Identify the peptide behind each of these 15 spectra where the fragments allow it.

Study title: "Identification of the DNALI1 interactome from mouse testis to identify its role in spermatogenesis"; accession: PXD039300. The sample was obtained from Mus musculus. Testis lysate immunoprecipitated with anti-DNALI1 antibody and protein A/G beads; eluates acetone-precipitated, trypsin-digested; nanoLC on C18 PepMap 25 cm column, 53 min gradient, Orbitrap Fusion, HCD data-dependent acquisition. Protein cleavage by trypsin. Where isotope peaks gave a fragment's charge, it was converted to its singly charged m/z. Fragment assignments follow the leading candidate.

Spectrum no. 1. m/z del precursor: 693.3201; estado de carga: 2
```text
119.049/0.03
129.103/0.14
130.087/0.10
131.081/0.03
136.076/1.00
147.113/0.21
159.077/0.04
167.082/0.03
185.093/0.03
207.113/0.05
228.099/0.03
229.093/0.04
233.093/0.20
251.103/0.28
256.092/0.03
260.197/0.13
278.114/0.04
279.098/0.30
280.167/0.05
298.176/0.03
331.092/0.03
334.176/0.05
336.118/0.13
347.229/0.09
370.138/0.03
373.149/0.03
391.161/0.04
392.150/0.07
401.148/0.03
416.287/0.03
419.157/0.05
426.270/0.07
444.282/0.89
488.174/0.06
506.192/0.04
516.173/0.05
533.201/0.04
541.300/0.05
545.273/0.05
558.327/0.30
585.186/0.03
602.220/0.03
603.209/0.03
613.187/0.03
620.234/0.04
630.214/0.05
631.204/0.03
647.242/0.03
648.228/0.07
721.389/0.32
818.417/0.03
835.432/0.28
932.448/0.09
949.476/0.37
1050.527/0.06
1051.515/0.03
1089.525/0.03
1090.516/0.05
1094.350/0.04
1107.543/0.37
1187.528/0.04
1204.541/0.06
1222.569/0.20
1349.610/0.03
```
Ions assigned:
136.08	immonium Y
444.28	y4
1107.54	y10
279.10	b2
251.10	a2
147.11	y1
1222.57	y11
129.10	y1-H2O
260.20	y2
336.12	b3
130.09	y1-NH3
347.23	y3
426.27	y4-H2O
1050.53	y9
280.17	int PSL-H2O
545.27	y10-H2O(2+)
1090.52	y10-NH3
229.09	int NN
278.11	int NY
298.18	int PSL
185.09	int PS
1089.53	y10-H2O
167.08	int PS-H2O
Call: YDGNNNYTPSLK, probability 0.99
Precursor mass error: -0.2 ppm; Species: Mus musculus; Measured neutral mass: 1384.626 Da

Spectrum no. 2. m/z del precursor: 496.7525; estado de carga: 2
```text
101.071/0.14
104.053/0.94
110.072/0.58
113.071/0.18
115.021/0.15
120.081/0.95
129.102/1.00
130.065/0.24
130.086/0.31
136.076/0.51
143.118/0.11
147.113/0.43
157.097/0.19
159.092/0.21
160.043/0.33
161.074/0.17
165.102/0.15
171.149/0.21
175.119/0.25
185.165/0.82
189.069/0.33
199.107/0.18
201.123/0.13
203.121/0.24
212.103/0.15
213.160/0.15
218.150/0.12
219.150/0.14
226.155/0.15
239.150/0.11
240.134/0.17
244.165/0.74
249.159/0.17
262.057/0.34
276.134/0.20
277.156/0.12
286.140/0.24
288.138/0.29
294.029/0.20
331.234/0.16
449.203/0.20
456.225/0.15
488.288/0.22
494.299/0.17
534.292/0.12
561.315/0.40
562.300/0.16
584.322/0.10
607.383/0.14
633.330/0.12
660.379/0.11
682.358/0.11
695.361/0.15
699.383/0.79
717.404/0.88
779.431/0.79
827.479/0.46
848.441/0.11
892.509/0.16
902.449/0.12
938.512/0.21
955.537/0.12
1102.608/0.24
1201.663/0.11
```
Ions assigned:
104.05	immonium M
717.40	y6
561.32	y4
288.14	int MGV
175.12	y1
159.09	immonium W
848.44	y7
660.38	y5
Call: SGMGVSWIR, probability 0.90
Precursor mass error: -0.5 ppm; Species: Mus musculus; Measured neutral mass: 991.490 Da

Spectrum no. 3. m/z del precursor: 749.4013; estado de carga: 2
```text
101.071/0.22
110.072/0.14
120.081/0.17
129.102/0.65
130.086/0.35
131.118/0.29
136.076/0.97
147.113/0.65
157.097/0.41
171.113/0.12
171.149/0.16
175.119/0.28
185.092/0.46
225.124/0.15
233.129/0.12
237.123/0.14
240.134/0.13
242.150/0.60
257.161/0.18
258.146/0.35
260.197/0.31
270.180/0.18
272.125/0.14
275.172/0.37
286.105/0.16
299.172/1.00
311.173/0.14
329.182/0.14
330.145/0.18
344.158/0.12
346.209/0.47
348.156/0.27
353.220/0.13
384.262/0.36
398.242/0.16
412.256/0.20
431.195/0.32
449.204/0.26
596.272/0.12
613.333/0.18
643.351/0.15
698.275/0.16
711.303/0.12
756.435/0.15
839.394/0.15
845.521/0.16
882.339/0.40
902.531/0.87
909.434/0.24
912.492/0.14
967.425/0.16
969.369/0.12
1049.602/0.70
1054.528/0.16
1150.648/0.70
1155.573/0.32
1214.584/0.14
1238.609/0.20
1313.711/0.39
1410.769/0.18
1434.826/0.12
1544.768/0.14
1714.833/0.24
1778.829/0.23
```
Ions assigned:
136.08	immonium Y
902.53	y9
1049.60	y10
1150.65	y11
147.11	y1
129.10	y1-H2O
185.09	b2
157.10	a2
1313.71	y12
130.09	y1-NH3
431.20	b4-H2O
260.20	y2
348.16	b3
449.20	b4
1238.61	b12
330.15	b3-H2O
1410.77	y13
120.08	immonium F
596.27	b5
Call: SPYTFGGGTKLEIK, probability 0.75
Measured neutral mass: 1496.788 Da

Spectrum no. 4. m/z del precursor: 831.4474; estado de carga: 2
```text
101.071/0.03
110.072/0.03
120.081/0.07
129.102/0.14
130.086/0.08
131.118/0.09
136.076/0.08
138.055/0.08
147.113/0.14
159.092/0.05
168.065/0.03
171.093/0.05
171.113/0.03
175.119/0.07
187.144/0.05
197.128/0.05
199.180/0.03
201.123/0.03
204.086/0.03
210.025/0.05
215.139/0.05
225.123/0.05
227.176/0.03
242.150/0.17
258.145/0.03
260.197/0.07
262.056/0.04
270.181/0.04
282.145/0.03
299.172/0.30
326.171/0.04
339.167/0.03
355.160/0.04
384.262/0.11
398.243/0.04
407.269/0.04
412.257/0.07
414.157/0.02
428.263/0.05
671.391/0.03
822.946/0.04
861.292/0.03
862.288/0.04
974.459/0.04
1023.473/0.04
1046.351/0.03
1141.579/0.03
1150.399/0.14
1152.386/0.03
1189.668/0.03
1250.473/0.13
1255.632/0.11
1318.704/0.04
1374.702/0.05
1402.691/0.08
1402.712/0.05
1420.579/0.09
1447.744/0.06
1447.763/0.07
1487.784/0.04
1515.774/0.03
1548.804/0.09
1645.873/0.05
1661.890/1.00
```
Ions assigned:
1661.89	p
129.10	y1-H2O
147.11	y1
1255.63	b10
1548.80	y12
1402.69	b11
130.09	y1-NH3
1447.76	y11
120.08	immonium F
260.20	y2
215.14	b2
197.13	b2-H2O
1374.70	a11
187.14	a2
326.17	b3-H2O
1487.78	a12
407.27	y3
1318.70	y10
822.95	p-NH3(2+)
1141.58	b9
1515.77	b12
1189.67	y9
Call: LTEEEK(+27.99)NRLNFLK, probability 0.85
Precursor mass error: +1.1 ppm; Species: Bos taurus; Measured neutral mass: 1660.880 Da

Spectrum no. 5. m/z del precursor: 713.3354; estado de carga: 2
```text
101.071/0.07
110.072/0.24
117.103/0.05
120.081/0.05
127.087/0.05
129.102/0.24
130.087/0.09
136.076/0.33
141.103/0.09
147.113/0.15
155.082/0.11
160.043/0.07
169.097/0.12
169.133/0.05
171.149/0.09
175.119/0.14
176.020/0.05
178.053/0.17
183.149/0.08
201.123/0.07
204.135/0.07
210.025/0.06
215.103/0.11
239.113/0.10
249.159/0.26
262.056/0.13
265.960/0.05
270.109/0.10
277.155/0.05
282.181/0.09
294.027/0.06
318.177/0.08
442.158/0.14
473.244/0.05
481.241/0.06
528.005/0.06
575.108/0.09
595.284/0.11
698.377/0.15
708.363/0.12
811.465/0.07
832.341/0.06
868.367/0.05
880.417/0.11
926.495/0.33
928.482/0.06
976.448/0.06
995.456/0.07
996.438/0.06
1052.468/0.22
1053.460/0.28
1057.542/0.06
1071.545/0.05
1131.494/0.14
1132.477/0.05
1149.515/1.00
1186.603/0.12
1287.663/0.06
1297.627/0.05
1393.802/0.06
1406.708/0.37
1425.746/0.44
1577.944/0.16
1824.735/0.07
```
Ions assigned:
1149.52	y11
136.08	immonium Y
249.16	a2
129.10	y1-H2O
1052.47	y10
147.11	y1
442.16	int PGDGD
708.36	y6
595.28	y5
880.42	y8
270.11	int PGD
130.09	y1-NH3
318.18	y3
204.14	y2
481.24	y4
277.16	b2
Call: IYPGDGDLNYNGK, probability 0.75
Measured neutral mass: 1424.656 Da

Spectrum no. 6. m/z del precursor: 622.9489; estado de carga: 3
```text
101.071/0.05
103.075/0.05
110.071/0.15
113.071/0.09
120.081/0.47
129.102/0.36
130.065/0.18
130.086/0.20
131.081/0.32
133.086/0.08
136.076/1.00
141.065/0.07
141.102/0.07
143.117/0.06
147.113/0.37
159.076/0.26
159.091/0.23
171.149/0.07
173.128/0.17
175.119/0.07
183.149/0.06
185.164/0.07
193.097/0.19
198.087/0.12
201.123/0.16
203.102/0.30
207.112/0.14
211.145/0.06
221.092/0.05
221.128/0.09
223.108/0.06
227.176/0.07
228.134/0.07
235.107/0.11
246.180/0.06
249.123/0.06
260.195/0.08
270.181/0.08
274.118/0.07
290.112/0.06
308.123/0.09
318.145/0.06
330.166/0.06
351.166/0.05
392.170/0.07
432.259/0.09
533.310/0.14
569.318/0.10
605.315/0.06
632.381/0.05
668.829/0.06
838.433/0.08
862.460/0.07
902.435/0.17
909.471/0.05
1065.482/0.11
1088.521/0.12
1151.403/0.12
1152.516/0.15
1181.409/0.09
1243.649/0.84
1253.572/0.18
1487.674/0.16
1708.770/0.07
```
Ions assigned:
136.08	immonium Y
120.08	immonium F
147.11	y1
129.10	y1-H2O
131.08	a2
159.08	b2
159.09	immonium W
130.09	y1-NH3
193.10	int GY-CO
1253.57	y9
902.44	y6
1487.67	y11
110.07	immonium H
1152.52	y8
207.11	int SF-CO
198.09	b3-H2O
1088.52	y8-CH4SO
235.11	int SF
569.32	y4
432.26	y3
308.12	int SGY
221.13	int FT-CO
838.43	y6-CH4SO
141.07	b2-H2O
246.18	y2
249.12	int FT
290.11	int SGY-H2O
221.09	int GY
Call: ASGYSFTSYWM(+15.99)HWVK at M+1, probability 0.75; alternatively ASGYSFTSYW(+15.99)MHWVK at M+1, probability 0.20
The doubt is over which residue is modified.
Measured neutral mass: 1865.825 Da (M+1 peak)

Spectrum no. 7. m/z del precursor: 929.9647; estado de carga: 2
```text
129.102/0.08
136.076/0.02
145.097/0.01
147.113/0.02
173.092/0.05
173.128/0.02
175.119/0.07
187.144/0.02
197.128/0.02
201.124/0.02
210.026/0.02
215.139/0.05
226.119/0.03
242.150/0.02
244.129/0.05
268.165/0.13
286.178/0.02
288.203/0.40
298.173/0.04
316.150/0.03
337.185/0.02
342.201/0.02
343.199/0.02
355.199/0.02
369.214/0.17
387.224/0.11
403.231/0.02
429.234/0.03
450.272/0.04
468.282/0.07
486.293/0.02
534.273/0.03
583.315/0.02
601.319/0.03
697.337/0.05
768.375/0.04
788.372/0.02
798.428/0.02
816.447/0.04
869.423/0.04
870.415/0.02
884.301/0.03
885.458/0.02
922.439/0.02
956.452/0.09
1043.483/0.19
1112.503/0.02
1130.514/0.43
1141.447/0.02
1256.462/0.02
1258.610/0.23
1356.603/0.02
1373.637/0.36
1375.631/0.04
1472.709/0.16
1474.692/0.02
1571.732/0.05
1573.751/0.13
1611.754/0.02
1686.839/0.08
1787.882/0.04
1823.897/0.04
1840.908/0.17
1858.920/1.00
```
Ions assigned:
1858.92	p
1130.51	y10
288.20	y2
1373.64	y12
1258.61	y11
1043.48	y9
369.21	b4-H2O
1472.71	y13
1573.75	y14
268.17	b3-H2O
387.22	b4
956.45	y8
1686.84	y15
468.28	b5-H2O
175.12	y1
215.14	int TL
697.34	y5
173.09	b2
244.13	int DK
1571.73	b15
768.38	y6
816.45	b8
1787.88	y16
869.42	y7
429.23	int LTVD
316.15	int TVD
534.27	y4
601.32	b6
1112.50	y10-H2O
201.12	int TV
173.13	int TV-CO
403.23	y3
343.20	int VDK
1356.60	y12-NH3
187.14	int TL-CO
286.18	b3
136.08	immonium Y
583.32	b6-H2O
197.13	int TL-H2O
486.29	b5
145.10	a2
Call: ATLTVDKSSSTAYMDLR, probability 0.75
Measured neutral mass: 1857.915 Da

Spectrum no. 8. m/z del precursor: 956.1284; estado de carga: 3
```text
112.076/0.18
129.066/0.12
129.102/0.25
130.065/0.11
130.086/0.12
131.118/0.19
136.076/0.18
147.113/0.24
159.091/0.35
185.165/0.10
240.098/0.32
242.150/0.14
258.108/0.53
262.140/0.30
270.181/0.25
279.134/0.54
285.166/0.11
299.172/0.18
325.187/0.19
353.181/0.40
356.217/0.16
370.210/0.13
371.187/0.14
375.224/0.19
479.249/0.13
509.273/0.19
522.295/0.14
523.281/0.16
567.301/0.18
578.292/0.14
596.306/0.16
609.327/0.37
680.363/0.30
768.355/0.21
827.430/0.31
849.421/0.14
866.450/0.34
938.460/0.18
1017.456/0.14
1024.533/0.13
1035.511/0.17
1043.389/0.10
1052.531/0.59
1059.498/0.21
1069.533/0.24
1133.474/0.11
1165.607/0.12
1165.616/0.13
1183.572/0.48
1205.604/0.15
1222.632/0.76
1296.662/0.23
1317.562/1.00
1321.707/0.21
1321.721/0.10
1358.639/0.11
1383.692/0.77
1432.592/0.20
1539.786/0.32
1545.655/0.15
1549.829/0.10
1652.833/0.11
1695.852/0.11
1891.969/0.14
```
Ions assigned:
1317.56	y11
1222.63	b11
1052.53	b9
159.09	immonium W
866.45	b8
129.10	y1-H2O
270.18	int IGV
147.11	y1
768.36	y6
1321.71	b12
1432.59	y12
567.30	b5
299.17	int QGL
136.08	immonium Y
1035.51	b9-NH3
1545.66	y13
1205.60	b11-NH3
849.42	b8-NH3
1024.53	a9
1165.61	b10
130.09	y1-NH3
285.17	b2
1133.47	y9
1549.83	b14
Call: QRPGQGLEWIGVIDPSDSYTNYNQ(+0.98)K, probability 0.40; alternatively QRPGQGLEWIGVIDPSDSYTN(+0.98)YNQK, probability 0.40; alternatively QRPGQGLEWIGVIDPSDSYTNYN(+0.98)QK, probability 0.15
The doubt is over which residue is modified.
Measured neutral mass: 2865.363 Da

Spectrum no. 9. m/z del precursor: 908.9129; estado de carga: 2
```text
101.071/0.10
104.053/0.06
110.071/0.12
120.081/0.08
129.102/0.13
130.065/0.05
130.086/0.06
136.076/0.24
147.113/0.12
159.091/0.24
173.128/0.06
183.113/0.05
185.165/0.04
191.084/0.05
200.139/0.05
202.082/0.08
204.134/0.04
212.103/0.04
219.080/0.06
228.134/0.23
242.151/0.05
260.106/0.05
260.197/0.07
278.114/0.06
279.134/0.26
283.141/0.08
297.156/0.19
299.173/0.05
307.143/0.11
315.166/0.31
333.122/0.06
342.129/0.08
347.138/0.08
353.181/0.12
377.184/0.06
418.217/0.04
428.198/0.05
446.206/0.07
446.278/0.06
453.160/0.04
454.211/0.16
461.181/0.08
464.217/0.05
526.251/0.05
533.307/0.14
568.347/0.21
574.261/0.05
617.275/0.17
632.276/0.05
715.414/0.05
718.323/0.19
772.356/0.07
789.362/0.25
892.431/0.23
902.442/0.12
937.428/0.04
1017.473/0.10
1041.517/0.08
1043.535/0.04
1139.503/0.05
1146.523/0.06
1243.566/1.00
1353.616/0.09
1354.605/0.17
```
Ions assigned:
1243.57	y10
315.17	b3
789.36	y6
136.08	immonium Y
228.13	b2
718.32	y5
297.16	b3-H2O
617.28	y4
1354.61	y11-NH3
454.21	y3
129.10	y1-H2O
902.44	y7
147.11	y1
307.14	y2
1017.47	y8
101.07	immonium Q
1353.62	y11-H2O
120.08	immonium F
342.13	int PED
461.18	int NSMQ
202.08	int NS
347.14	int SMQ
446.21	b4
104.05	immonium M
130.09	y1-NH3
219.08	int SM
333.12	int NSM
1146.52	y9
191.08	int SM-CO
428.20	b4-H2O
526.25	int PEDLA
260.11	int MQ
200.14	a2
574.26	b5
Call: INSMQPEDLATYFC(+57.02)K, probability 0.75
Measured neutral mass: 1815.811 Da

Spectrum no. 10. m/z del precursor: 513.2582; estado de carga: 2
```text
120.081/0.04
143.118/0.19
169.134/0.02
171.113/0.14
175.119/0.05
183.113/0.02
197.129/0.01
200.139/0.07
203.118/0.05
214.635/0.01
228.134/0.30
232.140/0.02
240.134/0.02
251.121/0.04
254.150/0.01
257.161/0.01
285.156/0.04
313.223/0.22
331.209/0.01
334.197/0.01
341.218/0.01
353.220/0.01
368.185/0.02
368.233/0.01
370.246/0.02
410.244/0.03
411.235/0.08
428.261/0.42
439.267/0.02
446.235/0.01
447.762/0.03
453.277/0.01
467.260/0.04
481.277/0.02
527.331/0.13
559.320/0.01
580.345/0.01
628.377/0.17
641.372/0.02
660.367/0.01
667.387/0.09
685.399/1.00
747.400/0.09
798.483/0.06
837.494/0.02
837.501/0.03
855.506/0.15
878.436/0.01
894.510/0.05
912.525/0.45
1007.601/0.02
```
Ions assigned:
747.40	y7
175.12	y1
251.12	a2
120.08	immonium F
446.24	y4
878.44	y8
660.37	y6
559.32	y5
Call: FMSTLVGDR, probability 0.40
Measured neutral mass: 1024.502 Da

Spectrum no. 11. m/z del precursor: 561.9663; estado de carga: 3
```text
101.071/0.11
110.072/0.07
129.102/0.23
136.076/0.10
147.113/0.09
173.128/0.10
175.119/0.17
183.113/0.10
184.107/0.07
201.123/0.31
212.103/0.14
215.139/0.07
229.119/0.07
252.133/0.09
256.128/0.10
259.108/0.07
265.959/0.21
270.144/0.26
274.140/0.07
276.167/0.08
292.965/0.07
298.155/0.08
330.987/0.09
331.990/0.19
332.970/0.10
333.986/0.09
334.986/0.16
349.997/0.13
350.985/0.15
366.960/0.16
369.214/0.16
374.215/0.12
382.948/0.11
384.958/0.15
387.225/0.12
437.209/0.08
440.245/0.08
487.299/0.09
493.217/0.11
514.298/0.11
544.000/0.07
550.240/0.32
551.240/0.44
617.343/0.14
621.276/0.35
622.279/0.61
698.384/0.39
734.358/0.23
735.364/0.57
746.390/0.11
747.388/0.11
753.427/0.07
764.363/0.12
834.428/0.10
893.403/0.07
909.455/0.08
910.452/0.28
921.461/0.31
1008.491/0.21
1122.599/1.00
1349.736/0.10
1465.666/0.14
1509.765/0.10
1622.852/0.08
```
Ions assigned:
698.38	y6
175.12	y1
514.30	y4
746.39	b13-H2O(2+)
1509.77	b13
437.21	b7(2+)
753.43	y13-H2O(2+)
Call: C(+57.02)KVNNKD(+14.02)LPSPIER, probability 0.15; alternatively C(+57.02)K(+14.02)VNNKDLPSPIER, probability 0.10; alternatively C(+57.02)KVNNK(+14.02)DLPSPIER, probability 0.05
The doubt is over which residue is modified.
Measured neutral mass: 1682.877 Da

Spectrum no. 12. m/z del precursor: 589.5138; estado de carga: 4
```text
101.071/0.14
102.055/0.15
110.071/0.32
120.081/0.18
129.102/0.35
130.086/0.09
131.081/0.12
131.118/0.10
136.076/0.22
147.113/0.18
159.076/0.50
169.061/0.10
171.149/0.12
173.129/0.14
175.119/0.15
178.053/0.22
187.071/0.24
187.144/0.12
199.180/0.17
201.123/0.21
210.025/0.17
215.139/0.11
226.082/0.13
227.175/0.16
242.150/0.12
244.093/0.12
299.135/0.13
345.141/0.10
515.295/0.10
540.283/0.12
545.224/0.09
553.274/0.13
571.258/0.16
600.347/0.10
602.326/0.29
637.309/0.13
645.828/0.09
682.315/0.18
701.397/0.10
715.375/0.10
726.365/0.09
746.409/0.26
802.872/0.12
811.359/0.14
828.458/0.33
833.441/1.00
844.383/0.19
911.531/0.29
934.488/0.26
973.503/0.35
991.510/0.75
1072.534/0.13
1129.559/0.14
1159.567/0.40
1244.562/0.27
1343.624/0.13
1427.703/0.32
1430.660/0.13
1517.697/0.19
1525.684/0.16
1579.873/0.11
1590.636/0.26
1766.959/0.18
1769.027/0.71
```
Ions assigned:
129.10	y1-H2O
110.07	immonium H
1244.56	y9
136.08	immonium Y
201.12	b2
1517.70	y12
147.11	y1
101.07	immonium Q
173.13	a2
1343.62	y10
1430.66	y11
540.28	y4
802.87	y13(2+)
726.37	y5
130.09	y1-NH3
Call: VTMTC(+57.02)SASSSVSYMHWHQQK, probability 0.40
Measured neutral mass: 2354.026 Da

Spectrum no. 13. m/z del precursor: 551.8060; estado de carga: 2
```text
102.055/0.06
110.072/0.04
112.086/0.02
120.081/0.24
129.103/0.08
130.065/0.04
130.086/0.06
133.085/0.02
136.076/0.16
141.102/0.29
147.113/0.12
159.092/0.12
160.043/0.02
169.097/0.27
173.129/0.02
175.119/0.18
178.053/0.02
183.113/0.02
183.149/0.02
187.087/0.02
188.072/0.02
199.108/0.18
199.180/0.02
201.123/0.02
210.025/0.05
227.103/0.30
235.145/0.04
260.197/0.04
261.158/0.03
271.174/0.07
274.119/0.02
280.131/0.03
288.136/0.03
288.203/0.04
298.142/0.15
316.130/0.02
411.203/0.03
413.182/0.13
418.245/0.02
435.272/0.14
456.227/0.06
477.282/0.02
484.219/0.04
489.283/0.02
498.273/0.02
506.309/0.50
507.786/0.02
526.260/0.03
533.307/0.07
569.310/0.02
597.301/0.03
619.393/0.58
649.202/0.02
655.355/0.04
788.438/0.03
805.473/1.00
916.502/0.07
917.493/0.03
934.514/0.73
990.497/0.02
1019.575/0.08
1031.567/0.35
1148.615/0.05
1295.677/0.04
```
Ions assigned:
805.47	y6
934.51	y7
619.39	y5
506.31	y4
1031.57	y8
227.10	int PE
141.10	a2
169.10	b2
120.08	immonium F
175.12	y1
199.11	int PE-CO
298.14	b3
435.27	y3
413.18	int PEW
159.09	immonium W
916.50	y7-H2O
271.17	y2-NH3
456.23	a4
102.06	immonium E
288.20	y2
484.22	b4
288.14	int EW-CO
597.30	b5
280.13	b3-H2O
261.16	int FI
917.49	y7-NH3
489.28	y4-NH3
316.13	int EW
569.31	a5
112.09	immonium R-NH3
418.25	y3-NH3
Call: APEWLAFIR, probability 0.75
Measured neutral mass: 1101.597 Da

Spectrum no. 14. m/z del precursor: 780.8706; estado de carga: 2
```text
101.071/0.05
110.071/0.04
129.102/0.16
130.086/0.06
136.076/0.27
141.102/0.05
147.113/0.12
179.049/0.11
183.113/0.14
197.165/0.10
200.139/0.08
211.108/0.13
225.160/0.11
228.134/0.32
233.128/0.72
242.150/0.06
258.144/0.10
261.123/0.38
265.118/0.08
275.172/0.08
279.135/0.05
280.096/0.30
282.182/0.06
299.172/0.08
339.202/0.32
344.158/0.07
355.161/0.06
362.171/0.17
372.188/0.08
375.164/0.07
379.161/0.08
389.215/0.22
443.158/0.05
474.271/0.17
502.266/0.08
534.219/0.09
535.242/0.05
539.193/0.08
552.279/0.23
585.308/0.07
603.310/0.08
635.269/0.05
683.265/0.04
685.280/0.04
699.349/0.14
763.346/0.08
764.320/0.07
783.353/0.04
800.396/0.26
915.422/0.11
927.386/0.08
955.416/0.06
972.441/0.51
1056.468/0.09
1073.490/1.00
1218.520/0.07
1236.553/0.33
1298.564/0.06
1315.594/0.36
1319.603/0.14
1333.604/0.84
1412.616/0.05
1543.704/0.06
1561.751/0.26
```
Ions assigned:
1073.49	y9
1333.60	y11
233.13	int PY-CO
972.44	y8
261.12	int PY
1315.59	y11-H2O
1236.55	y10
228.13	b2
136.08	immonium Y
800.40	y6
552.28	y4
389.22	y3
362.17	int PYT
129.10	y1-H2O
699.35	y5
211.11	b2-NH3
147.11	y1
915.42	y7
258.14	y2-NH3
1056.47	y9-NH3
534.22	int PYTGD
372.19	y3-NH3
200.14	a2
275.17	y2
265.12	int YT
375.16	int NPY
344.16	int PYT-H2O
130.09	y1-NH3
955.42	y8-NH3
101.07	immonium Q
635.27	int PYTGDT
Call: INPYTGDTFYNQK, probability 0.75
Measured neutral mass: 1559.727 Da

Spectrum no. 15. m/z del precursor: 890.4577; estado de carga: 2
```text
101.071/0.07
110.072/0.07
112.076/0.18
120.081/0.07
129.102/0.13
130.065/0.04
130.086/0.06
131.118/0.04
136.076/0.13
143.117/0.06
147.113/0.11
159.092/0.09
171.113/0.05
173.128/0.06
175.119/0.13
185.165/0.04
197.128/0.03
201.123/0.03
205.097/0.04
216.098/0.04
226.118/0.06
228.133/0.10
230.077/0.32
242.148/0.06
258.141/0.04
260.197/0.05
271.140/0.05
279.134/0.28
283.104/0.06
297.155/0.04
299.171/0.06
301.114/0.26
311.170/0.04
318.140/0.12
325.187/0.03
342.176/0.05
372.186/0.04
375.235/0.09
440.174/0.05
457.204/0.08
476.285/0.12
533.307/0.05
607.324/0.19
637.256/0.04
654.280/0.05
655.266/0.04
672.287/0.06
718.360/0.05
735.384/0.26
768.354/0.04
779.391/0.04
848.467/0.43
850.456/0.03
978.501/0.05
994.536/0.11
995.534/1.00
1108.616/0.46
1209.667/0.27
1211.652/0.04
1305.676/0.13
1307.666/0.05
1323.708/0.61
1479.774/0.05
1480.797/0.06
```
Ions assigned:
995.53	y8
1323.71	y11
1108.62	y9
848.47	y7
230.08	b2
1209.67	y10
735.38	y6
301.11	b3
607.32	y5
175.12	y1
476.29	y4
228.13	int AK(+27.99)
375.24	y3
457.20	b4
120.08	immonium F
101.07	immonium Q
242.15	int LQ
283.10	b3-H2O
173.13	int SL-CO
718.36	y6-NH3
654.28	b6-H2O
440.17	b4-NH3
271.14	int K(+27.99)N
978.50	y8-NH3
342.18	int NAK(+27.99)
216.10	int NT
768.35	b7-NH3
372.19	int K(+27.99)NT
655.27	b6-NH3
201.12	int SL
Call: DNAK(+27.99)NTLFLQMTSLR, probability 0.90
Precursor mass error: +1.3 ppm; Measured neutral mass: 1778.901 Da